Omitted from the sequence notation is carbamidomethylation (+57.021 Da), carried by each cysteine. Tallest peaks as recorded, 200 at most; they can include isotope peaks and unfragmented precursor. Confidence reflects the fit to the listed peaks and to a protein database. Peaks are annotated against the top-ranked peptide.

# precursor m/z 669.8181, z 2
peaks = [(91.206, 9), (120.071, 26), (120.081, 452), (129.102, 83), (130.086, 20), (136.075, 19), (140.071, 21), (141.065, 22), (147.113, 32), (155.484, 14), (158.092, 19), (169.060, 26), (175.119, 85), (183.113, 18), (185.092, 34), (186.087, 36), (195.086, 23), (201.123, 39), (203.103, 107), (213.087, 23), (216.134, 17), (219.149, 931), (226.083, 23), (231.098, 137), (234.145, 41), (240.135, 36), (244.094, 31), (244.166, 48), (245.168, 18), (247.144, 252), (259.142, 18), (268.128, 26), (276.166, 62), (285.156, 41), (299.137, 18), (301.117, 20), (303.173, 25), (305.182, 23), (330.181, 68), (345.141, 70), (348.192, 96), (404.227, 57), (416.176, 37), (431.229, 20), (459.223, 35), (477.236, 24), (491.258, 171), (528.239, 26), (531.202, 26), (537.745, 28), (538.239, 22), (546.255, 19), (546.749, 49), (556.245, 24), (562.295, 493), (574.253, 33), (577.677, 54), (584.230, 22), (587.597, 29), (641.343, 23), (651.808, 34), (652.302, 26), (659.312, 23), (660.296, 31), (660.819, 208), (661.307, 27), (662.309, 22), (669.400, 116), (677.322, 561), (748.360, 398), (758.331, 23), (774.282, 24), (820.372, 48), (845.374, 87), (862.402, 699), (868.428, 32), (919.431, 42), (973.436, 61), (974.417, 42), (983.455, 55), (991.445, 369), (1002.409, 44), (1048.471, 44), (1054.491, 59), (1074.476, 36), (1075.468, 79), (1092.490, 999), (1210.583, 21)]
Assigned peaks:
F immonium: 120.081
y1-NH3: 158.092
y1: 175.119
internal-VT-H2O: 183.113
internal-NA: 186.087
internal-VT: 201.123
internal-TE-CO: 203.103
internal-TE-H2O: 213.087
a2: 219.149
internal-EN-H2O: 226.083
internal-TE: 231.098
internal-EN: 244.094
b2: 247.144
y2-NH3: 259.142
y2: 276.166
internal-NAD: 301.117
b3-H2O: 330.181
internal-TEN: 345.141
b3: 348.192
y3: 404.227
internal-TENA: 416.176
b4-H2O: 459.223
b4: 477.236
y4: 491.258
y10-H2O++: 537.745
y10-NH3++: 538.239
y10++: 546.749
y5: 562.295
b5-NH3: 574.253
y6-H2O: 659.312
y6-NH3: 660.296
precursor-H2O++: 660.819
y6: 677.322
y7: 748.360
y8-NH3: 845.374
y8: 862.402
y9-H2O: 973.436
y9-NH3: 974.417
y9: 991.445
y10-H2O: 1074.476
y10-NH3: 1075.468
y10: 1092.490
Best candidate: FVTENADASQTR (0.99)
Modified residues: none
Elemental formula: C55H87N17O22
Calculated monoisotopic mass: 1337.6212 Da
Precursor error: +0.4 ppm
Intensity explained: 83%
Backbone bonds with an ion: 10 of 11
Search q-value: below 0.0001
Protein: Mechanosensitive ion channel protein 2, chloroplastic-like (KIW84_022986, A0A9D4YHN9)
Protein's organism: Pisum sativum
Order not fixed by the main ion series: F1-V2

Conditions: Species: Lathyrus oleraceus. Sample details: material: chloroplast membrane fraction; extract: sucrose gradient membrane fraction, in-gel tryptic digest. Digestion protease: trypsin. Data were collected on Orbitrap Eclipse.